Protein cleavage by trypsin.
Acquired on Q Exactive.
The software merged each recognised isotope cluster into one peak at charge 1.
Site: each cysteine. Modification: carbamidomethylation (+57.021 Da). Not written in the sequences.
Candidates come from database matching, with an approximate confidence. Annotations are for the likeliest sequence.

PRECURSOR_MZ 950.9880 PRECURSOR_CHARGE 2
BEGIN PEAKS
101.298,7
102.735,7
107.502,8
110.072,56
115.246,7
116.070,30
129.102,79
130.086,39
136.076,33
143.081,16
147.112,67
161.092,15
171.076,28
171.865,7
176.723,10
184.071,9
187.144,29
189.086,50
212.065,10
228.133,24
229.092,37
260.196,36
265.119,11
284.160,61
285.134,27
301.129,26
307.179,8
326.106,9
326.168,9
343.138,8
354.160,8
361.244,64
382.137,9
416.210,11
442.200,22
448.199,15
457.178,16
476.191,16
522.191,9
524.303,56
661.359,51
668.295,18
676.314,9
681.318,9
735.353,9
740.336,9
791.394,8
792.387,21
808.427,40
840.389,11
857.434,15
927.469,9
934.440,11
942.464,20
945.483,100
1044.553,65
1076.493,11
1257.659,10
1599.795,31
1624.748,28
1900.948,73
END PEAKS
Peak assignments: [(147.112, "y1"), (260.196, "y2"), (361.244, "y3"), (524.303, "y4"), (661.359, "y5"), (808.427, "y6"), (945.483, "y7"), (1044.553, "y8"), (1257.659, "y10"), (1599.795, "y13"), (189.086, "b2"), (416.210, "b4"), (129.102, "y1-H2O"), (130.086, "y1-NH3"), (791.394, "y6-NH3"), (927.469, "y7-H2O"), (171.076, "b2-H2O"), (284.160, "b3-H2O"), (740.336, "b7-H2O"), (840.389, "b8-NH3"), (1076.493, "b10-NH3"), (1624.748, "b14-NH3"), (161.092, "a2"), (942.464, "p-NH3++"), (1900.948, "p"), (228.133, "int IN"), (229.092, "int NN"), (285.134, "int HF"), (301.129, "int HY"), (442.200, "int NNNV"), (457.178, "int NNNN"), (110.072, "imm H"), (136.076, "imm Y")]
Possible sequences:
* STINNNNVVHFHYTLK | 99%
PTMs: none
Elemental formula: C85H129N25O25
Mass error: +1.2 ppm
Matched intensity: 79%
Cleavages seen: 12 of 15
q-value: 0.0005
Measured neutral mass: 1899.961 Da
Order not shown by the fragments: S1-T2, N7-V8